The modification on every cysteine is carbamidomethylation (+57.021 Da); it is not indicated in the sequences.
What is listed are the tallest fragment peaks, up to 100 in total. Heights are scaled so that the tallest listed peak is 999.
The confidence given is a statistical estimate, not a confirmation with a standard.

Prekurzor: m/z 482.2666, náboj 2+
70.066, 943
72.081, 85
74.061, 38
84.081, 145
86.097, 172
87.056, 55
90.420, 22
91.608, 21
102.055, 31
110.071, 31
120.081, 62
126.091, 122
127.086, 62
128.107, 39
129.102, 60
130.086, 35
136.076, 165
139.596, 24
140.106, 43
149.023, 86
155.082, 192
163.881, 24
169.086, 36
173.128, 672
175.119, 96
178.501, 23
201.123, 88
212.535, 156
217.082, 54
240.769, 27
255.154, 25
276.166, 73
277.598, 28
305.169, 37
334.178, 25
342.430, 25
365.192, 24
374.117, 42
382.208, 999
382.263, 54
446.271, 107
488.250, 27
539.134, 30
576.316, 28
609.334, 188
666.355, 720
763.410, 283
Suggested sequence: SLPGYK(ac)TR - confident, 99%
Modifications: acetylation on K6
Precursor mass error: +0.1 ppm
Backbone bonds with an ion: 6 of 7
Protein: Isocitrate dehydrogenase [NAD] subunit, mitochondrial (Idh3b, Q91VA7)
Organism: Mus musculus
Observed mass: 962.519 Da
Residues the ladder does not order: S1-L2
Peaks accounted for:
mz,ion
175.12,y1
276.17,y2
446.27,y3
609.33,y4
305.17,y4++
666.36,y5
763.41,y6
382.21,y6++
201.12,b2
173.13,a2
127.09,internal PG-CO
155.08,internal PG
334.18,internal YK(ac)
488.25,internal PGYK(ac)
70.07,imm. P
74.06,imm. T
86.10,imm. L/I
126.09,imm. K(ac)-NH3
136.08,imm. Y

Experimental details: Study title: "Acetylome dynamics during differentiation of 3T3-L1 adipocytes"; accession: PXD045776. The analysed material came from Mus musculus. Sample details: strain: 3T3-L1; material: differentiating adipocyte cells; extract: acetyl-lysine peptide immunoaffinity enrichment. Proteins were digested with trypsin. Measured on Q Exactive HF.